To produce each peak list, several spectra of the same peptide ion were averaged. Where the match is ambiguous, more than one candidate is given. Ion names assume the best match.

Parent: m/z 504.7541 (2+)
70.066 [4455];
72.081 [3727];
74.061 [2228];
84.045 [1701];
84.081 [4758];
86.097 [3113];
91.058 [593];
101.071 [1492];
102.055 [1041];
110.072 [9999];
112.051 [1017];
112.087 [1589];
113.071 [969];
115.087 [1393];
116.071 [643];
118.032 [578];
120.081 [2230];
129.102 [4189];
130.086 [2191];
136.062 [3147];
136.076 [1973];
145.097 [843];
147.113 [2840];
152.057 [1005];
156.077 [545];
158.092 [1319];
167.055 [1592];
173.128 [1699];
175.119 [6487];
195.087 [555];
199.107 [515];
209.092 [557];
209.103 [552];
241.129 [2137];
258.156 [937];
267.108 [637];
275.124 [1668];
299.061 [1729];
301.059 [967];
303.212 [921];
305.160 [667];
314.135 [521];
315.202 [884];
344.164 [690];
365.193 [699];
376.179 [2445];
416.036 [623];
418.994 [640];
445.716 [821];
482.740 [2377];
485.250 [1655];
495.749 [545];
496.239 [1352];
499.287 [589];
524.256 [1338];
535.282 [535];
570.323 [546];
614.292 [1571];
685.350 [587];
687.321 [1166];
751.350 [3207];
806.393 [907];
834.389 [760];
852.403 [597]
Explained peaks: [(74.061, "a1+"), (84.045, "E-H2O immonium"), (102.055, "E immonium"), (110.072, "H immonium"), (112.087, "R-NH3 immonium"), (120.081, "F immonium"), (136.076, "Y immonium"), (158.092, "y1-NH3+"), (175.119, "y1+"), (241.129, "b2-NH3+"), (258.156, "b2+"), (267.108, "int(HE)"), (305.160, "y2-NH3+"), (344.164, "b5++"), (376.179, "y5++"), (445.716, "y6-NH3++"), (485.250, "y3+"), (495.749, "prec-H2O++"), (496.239, "prec-NH3++"), (524.256, "b4+"), (614.292, "y4+"), (687.321, "b5+"), (751.350, "y5+"), (806.393, "a6+"), (834.389, "b6+")]
ID: TRHEYFR
Match confidence: very strong, 98%
Mods: none
Elemental formula: C45H65N15O12
Protein match: Uronate isomerase (uxaC, P0A8G3)
Protein positions: 420-426
Protein's organism: Escherichia coli
Residues whose order the peaks leave open: T1-R2

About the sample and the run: The sample material stems from Escherichia coli. Fragmentation was done with HCD.